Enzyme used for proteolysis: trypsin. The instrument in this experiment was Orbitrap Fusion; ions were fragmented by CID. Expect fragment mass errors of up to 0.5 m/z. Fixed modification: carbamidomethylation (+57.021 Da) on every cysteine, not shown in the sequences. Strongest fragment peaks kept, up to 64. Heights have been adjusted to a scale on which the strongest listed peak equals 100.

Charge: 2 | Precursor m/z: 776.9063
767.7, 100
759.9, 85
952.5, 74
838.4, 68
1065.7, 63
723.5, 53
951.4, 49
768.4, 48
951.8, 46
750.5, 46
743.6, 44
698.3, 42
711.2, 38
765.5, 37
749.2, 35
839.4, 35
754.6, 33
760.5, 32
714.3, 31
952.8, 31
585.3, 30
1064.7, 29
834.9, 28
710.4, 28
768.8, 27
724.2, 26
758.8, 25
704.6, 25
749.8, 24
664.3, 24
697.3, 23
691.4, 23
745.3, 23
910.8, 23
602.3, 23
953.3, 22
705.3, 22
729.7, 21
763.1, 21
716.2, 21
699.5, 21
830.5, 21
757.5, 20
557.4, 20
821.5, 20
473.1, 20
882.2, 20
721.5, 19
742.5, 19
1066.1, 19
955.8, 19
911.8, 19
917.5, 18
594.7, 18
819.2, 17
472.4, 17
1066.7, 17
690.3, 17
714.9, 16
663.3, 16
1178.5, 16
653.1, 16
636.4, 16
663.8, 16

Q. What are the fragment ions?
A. b5-NH3 = 472.4 | b6 = 602.3 | y5 = 636.4 | y6 = 723.5 | parent-H2O(2+) = 767.7 | b8 = 830.5 | y7 = 838.4 | y7 iso1 = 839.4 | b9 = 917.5 | y8 = 951.4 | y9 = 1064.7

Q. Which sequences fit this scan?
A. GNGFLLLDSDFNIK (prob. 99%)

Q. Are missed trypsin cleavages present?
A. There are none.

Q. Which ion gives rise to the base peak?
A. The identity of the m/z 767.7 peak is parent-H2O(2+): the whole peptide after loss of water.